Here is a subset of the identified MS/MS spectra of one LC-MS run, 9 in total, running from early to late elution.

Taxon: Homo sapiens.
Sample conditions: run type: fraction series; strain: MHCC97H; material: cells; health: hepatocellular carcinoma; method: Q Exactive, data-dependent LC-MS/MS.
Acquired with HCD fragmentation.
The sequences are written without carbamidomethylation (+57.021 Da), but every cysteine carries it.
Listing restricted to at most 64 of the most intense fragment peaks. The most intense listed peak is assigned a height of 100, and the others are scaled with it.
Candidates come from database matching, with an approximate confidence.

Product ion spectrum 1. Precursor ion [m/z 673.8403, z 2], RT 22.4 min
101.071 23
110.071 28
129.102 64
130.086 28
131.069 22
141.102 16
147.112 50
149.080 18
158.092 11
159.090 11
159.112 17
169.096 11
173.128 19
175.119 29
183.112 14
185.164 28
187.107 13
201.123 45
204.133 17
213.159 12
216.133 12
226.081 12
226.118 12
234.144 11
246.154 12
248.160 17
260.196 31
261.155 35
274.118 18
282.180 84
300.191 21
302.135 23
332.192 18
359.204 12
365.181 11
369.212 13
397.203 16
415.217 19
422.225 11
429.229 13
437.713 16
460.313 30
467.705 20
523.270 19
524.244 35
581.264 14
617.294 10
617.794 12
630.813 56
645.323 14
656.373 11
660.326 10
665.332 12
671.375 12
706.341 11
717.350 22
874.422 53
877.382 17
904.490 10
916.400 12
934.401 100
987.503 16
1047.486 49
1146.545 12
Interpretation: LSVLGCGHTSSTK
Certainty: secure, 99%
PTMs: only the fixed ones; Species: Homo sapiens; Precursor neutral mass: 1345.666 Da
Ion assignments: y1 +K at 147.112; y2 +T at 248.160; y4 +SS at 422.225; y5 +T at 523.270; y6 +H at 660.326; y7 +G at 717.350; y8 +C at 877.382; y9 +G at 934.401; y9^2 at 467.705; y10 +L at 1047.486; y10^2 at 524.244; y11 +V at 1146.545; y12^2 +S at 617.294; b2 +LS at 201.123; b3 +V at 300.191; y1-H2O at 129.102; y1-NH3 at 130.086; b2-H2O at 183.112; b3-H2O at 282.180; a2 at 173.128; int SV-CO at 159.112; int SV-H2O at 169.096; int VL-CO at 185.164; int SV at 187.107; int VL at 213.159; immonium H at 110.071; y12^2 isotope at 617.794

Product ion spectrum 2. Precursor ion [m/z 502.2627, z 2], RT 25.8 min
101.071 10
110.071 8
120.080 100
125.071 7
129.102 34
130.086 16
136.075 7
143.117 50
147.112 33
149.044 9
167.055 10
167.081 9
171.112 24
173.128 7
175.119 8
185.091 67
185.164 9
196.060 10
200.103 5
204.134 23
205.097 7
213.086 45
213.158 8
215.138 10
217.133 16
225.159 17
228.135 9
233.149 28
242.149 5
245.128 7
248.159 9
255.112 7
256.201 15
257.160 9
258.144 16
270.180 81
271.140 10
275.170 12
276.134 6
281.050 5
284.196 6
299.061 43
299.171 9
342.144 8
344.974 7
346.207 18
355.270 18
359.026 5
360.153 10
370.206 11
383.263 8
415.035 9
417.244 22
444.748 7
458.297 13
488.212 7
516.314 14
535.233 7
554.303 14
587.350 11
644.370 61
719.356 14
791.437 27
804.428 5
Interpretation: DPFGAVAAQK
Certainty: secure, 99%
PTMs: none; Species: Homo sapiens; Precursor neutral mass: 1002.511 Da
Ion assignments: y1 +K at 147.112; y2 +Q at 275.170; y3 +A at 346.207; y4 +A at 417.244; y5 +V at 516.314; y6 +A at 587.350; y7 +G at 644.370; y8 +F at 791.437; y9^2 +P at 444.748; b2 +DP at 213.086; b3 +F at 360.153; b5 +GA at 488.212; y1-H2O at 129.102; y1-NH3 at 130.086; y2-H2O at 257.160; y2-NH3 at 258.144; b3-H2O at 342.144; a2 at 185.091; int AV-CO at 143.117; int AV at 171.112; int AQ at 200.103; int FG at 205.097; int PF-CO at 217.133; int GAV at 228.135; int AVA at 242.149; int PF at 245.128; int AAQ at 271.140; int FGA at 276.134; int GAVA at 299.171; int VAAQ at 370.206; immonium Q at 101.071; immonium F at 120.080

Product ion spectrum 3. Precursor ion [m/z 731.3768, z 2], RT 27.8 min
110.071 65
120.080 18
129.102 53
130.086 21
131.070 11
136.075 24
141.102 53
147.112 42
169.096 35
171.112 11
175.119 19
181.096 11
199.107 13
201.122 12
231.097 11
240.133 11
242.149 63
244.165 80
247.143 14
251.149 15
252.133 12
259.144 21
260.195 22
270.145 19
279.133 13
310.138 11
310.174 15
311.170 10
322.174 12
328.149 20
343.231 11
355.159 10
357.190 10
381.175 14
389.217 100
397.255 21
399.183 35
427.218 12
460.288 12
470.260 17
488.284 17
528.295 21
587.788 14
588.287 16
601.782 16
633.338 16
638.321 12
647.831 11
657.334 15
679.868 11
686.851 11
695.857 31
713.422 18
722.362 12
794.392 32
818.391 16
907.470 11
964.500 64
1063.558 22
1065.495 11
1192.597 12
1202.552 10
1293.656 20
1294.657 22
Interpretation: APTEVGLHEMHIK
Certainty: secure, 99%
PTMs: none; Species: Homo sapiens; Precursor neutral mass: 1460.739 Da
Ion assignments: y1 +K at 147.112; y2 +I at 260.195; y3 +H at 397.255; y4 +M at 528.295; y5 +E at 657.334; y6 +H at 794.392; y7 +L at 907.470; y8 +G at 964.500; y9 +V at 1063.558; y10 +E at 1192.597; y11 +T at 1293.656; y12^2 +P at 695.857; b2 +AP at 169.096; b3 +T at 270.145; b4 +E at 399.183; b10 at 1065.495; b11 +H at 1202.552; b11^2 at 601.782; y1-H2O at 129.102; y1-NH3 at 130.086; y10-NH3^2 at 588.287; y11-H2O^2 at 638.321; y12-H2O^2 at 686.851; b3-H2O at 252.133; b4-H2O at 381.175; a2 at 141.102; a3 at 242.149; parent-H2O^2 at 722.362; int GL at 171.112; int PT-H2O at 181.096; int PT at 199.107; int TE at 231.097; int LH at 251.149; int PTE-H2O at 310.138; int PTE at 328.149; int PTEV at 427.218; immonium H at 110.071; y11 isotope at 1294.657

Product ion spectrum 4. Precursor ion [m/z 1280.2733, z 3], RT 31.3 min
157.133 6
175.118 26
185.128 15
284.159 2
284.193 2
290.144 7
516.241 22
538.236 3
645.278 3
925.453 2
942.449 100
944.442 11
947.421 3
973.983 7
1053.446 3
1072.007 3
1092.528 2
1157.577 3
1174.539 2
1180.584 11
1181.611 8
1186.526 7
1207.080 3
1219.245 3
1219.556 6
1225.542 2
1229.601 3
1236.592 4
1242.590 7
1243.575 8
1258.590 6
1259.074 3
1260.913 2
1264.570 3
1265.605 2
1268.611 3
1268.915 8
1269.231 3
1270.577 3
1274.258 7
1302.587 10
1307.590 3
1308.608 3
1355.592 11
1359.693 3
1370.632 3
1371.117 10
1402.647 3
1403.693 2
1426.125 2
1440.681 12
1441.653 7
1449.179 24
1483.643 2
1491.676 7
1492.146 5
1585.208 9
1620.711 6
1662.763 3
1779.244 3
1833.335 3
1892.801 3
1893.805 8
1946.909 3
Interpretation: IAVSTQAWNQHSGVVRPDGHSQGAPNSDPSLEPEDR
Certainty: probable, 90%
PTMs: none; Species: Homo sapiens; Precursor neutral mass: 3837.798 Da
Ion assignments: y1 +R at 175.118; y2 +D at 290.144; y4 +PE at 516.241; y5 +E at 645.278; y8 +PSL at 942.449; y12 at 1355.592; y14 +GA at 1483.643; y18 at 1892.801; y24^2 at 1258.590; y26^2 +HS at 1370.632; y28^2 +NQ at 1491.676; b2 +IA at 185.128; b3 +V at 284.193; b11 at 1236.592; b18^2 at 973.983; b23^2 at 1207.080; b24^2 +A at 1242.590; b28^2 at 1449.179; y27-NH3^2 at 1426.125; b11-NH3 at 1219.556; b28-NH3^2 at 1440.681; a2 at 157.133; parent-H2O^3 at 1274.258

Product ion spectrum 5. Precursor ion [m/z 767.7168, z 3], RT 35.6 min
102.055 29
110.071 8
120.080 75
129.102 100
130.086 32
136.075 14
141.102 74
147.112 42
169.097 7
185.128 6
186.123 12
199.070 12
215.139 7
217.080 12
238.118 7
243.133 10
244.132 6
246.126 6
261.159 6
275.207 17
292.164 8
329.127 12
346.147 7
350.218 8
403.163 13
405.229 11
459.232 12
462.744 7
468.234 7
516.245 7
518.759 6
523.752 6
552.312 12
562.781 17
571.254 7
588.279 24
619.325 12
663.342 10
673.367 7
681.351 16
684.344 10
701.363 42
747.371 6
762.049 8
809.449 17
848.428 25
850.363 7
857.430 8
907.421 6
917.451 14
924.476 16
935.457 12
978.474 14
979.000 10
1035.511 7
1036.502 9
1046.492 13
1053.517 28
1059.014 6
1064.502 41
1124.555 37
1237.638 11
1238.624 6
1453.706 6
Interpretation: (carb)-KCLELFTELAEDKENYKK
Certainty: secure, 99%
PTMs: carbamylation on the N-terminus; Species: Homo sapiens; Precursor neutral mass: 2300.129 Da
Ion assignments: y1 +K at 147.112; y2 +K at 275.207; y4 +NY at 552.312; y5 +E at 681.351; y6 +K at 809.449; y6^2 at 405.229; y7 +D at 924.476; y7^2 at 462.744; y8 +E at 1053.517; y9 +A at 1124.555; y9^2 at 562.781; y10 +L at 1237.638; y10^2 at 619.325; b7 at 935.457; b7^2 at 468.234; b8 +E at 1064.502; y1-H2O at 129.102; y1-NH3 at 130.086; y5-H2O at 663.342; y8-H2O at 1035.511; b7-H2O at 917.451; b7-H2O^2 at 459.232; b8-H2O at 1046.492; b8-H2O^2 at 523.752; a8 at 1036.502; int LA at 185.128; int LE-CO at 215.139; int LE at 243.133; int LF at 261.159; int YK at 292.164; int CLE at 403.163; int CLEL at 516.245; immonium E at 102.055; immonium F at 120.080; immonium Y at 136.075

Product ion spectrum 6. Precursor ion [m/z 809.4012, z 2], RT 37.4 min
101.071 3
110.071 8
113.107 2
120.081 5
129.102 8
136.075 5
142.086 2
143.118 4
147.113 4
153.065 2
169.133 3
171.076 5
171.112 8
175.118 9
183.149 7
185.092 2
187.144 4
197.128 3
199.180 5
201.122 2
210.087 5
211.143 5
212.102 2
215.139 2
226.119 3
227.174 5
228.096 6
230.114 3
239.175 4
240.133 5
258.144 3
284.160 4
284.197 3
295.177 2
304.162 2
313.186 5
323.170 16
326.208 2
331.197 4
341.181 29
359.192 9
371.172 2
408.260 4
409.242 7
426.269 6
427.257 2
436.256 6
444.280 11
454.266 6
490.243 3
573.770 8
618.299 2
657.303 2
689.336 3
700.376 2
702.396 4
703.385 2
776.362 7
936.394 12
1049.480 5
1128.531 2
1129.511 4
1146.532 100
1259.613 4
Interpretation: LGSTIPLCSAQWER
Certainty: secure, 99%
PTMs: only the fixed ones; Species: Homo sapiens; Precursor neutral mass: 1616.788 Da
Ion assignments: y1 +R at 175.118; y2 +E at 304.162; y3 +W at 490.243; y4 +Q at 618.299; y5 +A at 689.336; y6 +S at 776.362; y7 +C at 936.394; y8 +L at 1049.480; y9 +P at 1146.532; y9^2 at 573.770; y10 +I at 1259.613; b2 +LG at 171.112; b3 +S at 258.144; b4 +T at 359.192; y9-H2O at 1128.531; y9-NH3 at 1129.511; b3-H2O at 240.133; b4-H2O at 341.181; b5-H2O at 454.266; a2 at 143.118; a4 at 331.197; int IP-CO at 183.149; int TI-CO at 187.144; int TI-H2O at 197.128; int IP at 211.143; int TI at 215.139; int PLC at 371.172; int PLCSAQ at 657.303; immonium Q at 101.071

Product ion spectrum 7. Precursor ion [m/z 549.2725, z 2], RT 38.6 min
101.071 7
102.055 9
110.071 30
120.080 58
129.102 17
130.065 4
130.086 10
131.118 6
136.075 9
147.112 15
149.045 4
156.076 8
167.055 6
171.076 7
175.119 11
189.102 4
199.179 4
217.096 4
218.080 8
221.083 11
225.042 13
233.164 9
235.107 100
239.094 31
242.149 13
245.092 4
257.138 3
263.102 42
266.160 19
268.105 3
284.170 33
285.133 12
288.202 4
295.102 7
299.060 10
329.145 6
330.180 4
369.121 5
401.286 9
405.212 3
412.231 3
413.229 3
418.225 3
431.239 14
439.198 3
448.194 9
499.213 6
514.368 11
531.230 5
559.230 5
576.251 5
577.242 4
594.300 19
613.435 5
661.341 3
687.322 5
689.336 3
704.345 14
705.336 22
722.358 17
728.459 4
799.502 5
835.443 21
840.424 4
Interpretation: N(deam)FIQYFHK
Certainty: secure, 99%
PTMs: deamidation on N1; Species: Homo sapiens; Precursor neutral mass: 1096.530 Da
Ion assignments: y1 +K at 147.112; y2 +H at 284.170; y3 +F at 431.239; y4 +Y at 594.300; y5 +Q at 722.358; y6 +I at 835.443; y6^2 at 418.225; b2 +N(deam)F at 263.102; y1-H2O at 129.102; y1-NH3 at 130.086; y2-H2O at 266.160; y3-H2O at 413.229; y5-NH3 at 705.336; b2-H2O at 245.092; a2 at 235.107; int IQ at 242.149; int FH-CO at 257.138; int FH at 285.133; int IQY at 405.212; int QYF at 439.198; int YFH at 448.194; int QYFH at 576.251; immonium Q at 101.071; immonium H at 110.071; immonium F at 120.080; immonium Y at 136.075

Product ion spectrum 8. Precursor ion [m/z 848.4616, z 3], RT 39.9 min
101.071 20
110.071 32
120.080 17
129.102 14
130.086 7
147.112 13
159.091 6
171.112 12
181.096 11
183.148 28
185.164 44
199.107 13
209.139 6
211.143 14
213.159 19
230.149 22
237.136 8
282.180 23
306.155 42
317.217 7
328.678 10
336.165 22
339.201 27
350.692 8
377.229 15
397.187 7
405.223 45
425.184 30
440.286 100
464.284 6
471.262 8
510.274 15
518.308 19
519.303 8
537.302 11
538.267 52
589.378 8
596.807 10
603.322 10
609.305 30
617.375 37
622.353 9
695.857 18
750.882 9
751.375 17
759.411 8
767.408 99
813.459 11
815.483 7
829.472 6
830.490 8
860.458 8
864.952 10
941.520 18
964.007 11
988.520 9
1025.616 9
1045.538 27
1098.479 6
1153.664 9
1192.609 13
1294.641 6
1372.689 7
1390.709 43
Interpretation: IVPAHVPTPIQPTFGGATHSAFGLK
Certainty: secure, 99%
PTMs: none; Precursor neutral mass: 2542.363 Da
Ion assignments: y1 +K at 147.112; y3 +GL at 317.217; y4 +F at 464.284; y6 +SA at 622.353; y7 +H at 759.411; y8 +T at 860.458; y10 +GA at 988.520; y11 +G at 1045.538; y12 +F at 1192.609; y12^2 at 596.807; y14 +PT at 1390.709; y14^2 at 695.857; y17^2 +PIQ at 864.952; y19^2 +PT at 964.007; b2 +IV at 213.159; b5 +PAH at 518.308; b6 +V at 617.375; b8 +PT at 815.483; b10 +PI at 1025.616; b11 +Q at 1153.664; y1-H2O at 129.102; y1-NH3 at 130.086; y14-H2O at 1372.689; y15-H2O^2 at 750.882; y15-NH3^2 at 751.375; a2 at 185.164; a6 at 589.378; int PAH at 306.155; int PIQ at 339.201; int VPAH at 405.223; int PTPIQ at 537.302; int PAHVPT at 603.322; immonium Q at 101.071; immonium H at 110.071; immonium F at 120.080

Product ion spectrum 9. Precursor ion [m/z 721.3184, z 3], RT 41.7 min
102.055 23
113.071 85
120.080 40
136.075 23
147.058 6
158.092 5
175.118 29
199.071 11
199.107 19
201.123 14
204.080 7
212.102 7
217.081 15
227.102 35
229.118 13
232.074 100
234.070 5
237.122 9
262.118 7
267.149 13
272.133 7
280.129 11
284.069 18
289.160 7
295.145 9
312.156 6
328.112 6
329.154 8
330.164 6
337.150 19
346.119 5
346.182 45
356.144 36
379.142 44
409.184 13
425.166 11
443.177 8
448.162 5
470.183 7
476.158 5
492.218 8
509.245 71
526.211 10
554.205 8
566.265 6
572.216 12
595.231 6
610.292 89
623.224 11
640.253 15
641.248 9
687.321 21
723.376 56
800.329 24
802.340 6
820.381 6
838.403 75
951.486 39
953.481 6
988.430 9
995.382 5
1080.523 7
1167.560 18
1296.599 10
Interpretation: (carb)-GMFFNPEESELDLTYGNR
Certainty: secure, 99%
PTMs: carbamylation on the N-terminus; Species: Homo sapiens; Precursor neutral mass: 2160.933 Da
Ion assignments: y1 +R at 175.118; y2 +N at 289.160; y3 +G at 346.182; y4 +Y at 509.245; y5 +T at 610.292; y6 +L at 723.376; y7 +D at 838.403; y8 +L at 951.486; y9 +E at 1080.523; y10 +S at 1167.560; y11 +E at 1296.599; b2 +(carb)-GM at 232.074; b3 +F at 379.142; b4 +F at 526.211; b5 +N at 640.253; b8 +PEE at 995.382; y1-NH3 at 158.092; y2-NH3 at 272.133; y3-NH3 at 329.154; y4-NH3 at 492.218; b5-NH3 at 623.224; a2 at 204.080; int ES-H2O at 199.071; int PE-CO at 199.107; int LD-CO at 201.123; int NP at 212.102; int ES at 217.081; int PE at 227.102; int LD at 229.118; int FN at 262.118; int FF-CO at 267.149; int FF at 295.145; int SEL-H2O at 312.156; int SEL at 330.164; int PEE at 356.144; int FFN at 409.184; int PEES at 443.177; int NPEE at 470.183; int PEESE at 572.216; immonium E at 102.055; immonium F at 120.080; immonium Y at 136.075